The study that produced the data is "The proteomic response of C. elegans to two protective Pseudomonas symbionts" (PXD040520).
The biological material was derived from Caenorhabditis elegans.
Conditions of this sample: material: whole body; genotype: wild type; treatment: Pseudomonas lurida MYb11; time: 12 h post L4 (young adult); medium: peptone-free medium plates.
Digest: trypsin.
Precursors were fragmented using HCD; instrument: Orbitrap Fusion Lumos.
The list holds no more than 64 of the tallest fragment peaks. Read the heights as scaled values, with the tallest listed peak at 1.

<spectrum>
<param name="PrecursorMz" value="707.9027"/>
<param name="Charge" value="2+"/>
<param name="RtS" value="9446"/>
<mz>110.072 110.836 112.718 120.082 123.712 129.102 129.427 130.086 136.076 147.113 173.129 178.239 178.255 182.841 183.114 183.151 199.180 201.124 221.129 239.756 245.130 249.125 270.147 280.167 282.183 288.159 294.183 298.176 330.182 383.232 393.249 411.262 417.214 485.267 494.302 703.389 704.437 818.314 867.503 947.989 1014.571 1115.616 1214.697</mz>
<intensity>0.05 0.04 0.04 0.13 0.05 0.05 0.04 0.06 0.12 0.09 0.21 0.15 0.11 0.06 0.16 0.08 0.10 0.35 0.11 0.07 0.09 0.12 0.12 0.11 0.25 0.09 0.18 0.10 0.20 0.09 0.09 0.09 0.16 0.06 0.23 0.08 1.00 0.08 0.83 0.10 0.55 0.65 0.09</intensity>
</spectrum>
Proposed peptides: {"LSVTFYPLSIFK": "99%"}
Mods: none
Bonds covered: 8 of 11
Peak identities:
| m/z | ion |
|---|---|
| 704.437 | y6 |
| 867.503 | y7 |
| 1115.616 | y9 |
| 1014.571 | y8 |
| 201.124 | b2 |
| 282.183 | b3-H2O |
| 494.302 | y4 |
| 173.129 | a2 |
| 294.183 | y2 |
| 183.114 | b2-H2O |
| 120.082 | F immonium |
| 249.125 | internal-TF |
| 136.076 | Y immonium |
| 280.167 | internal-PLS-H2O |
| 221.129 | internal-TF-CO |
| 298.176 | internal-PLS |
| 147.113 | y1 |
| 411.262 | internal-PLSI |
| 1214.697 | y10 |
| 383.232 | b4-H2O |
| 130.086 | y1-NH3 |
| 129.102 | y1-H2O |